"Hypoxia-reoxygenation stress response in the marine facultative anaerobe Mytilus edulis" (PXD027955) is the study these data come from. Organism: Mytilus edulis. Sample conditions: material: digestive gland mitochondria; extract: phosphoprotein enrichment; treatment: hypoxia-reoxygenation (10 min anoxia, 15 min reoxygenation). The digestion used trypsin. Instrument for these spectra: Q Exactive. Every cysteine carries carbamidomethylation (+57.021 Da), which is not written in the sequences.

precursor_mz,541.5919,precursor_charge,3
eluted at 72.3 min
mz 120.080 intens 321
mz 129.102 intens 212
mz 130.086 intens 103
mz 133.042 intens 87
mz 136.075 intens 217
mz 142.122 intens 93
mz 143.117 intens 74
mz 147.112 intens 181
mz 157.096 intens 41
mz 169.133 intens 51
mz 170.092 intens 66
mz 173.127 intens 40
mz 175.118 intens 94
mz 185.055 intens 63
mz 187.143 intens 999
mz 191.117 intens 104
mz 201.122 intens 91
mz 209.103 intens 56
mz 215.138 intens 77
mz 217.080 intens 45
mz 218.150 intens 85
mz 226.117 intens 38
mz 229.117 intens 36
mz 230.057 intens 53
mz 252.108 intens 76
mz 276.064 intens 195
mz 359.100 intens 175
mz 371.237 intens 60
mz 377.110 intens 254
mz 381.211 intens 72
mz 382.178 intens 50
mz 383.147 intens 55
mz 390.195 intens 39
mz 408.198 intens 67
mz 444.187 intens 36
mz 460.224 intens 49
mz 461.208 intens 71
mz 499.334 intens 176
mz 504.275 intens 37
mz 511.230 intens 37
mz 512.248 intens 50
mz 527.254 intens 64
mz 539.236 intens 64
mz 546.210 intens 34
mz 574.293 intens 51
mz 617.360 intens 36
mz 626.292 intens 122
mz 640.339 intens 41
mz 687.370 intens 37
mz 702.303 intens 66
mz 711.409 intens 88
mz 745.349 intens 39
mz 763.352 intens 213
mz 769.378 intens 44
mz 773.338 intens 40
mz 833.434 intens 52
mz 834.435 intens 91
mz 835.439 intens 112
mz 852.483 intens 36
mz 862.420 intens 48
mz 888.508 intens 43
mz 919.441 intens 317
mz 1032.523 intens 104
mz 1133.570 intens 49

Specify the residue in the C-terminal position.
Lysine, symbol K.

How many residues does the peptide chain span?
It has 14 residues.

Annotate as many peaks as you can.
mz,ion
129.10,y1-H2O
130.09,y1-NH3
133.04,C(cam) immonium
136.08,Y immonium
147.11,y1
157.10,internal GV
187.14,a2
201.12,y2-NH3
215.14,b2
217.08,internal DT
218.15,y2
252.11,internal HN
276.06,internal CD
359.10,internal CDT-H2O
377.11,internal CDT
381.21,y3
382.18,y6²⁺
383.15,internal HNM
408.20,internal GVHN
460.22,y8²⁺
512.25,y4
546.21,internal HNMY
626.29,y5
763.35,y6
862.42,y7
919.44,y8
1032.52,y9
1133.57,y10

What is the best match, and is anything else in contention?
  TICDTIGVHNMYAK, confident, 99%
Probably co-isolated: AFMDNCLEIHNEK/3 at m/z 540.91, with y3 390.20, y4 527.25, y5 640.34, y6 769.38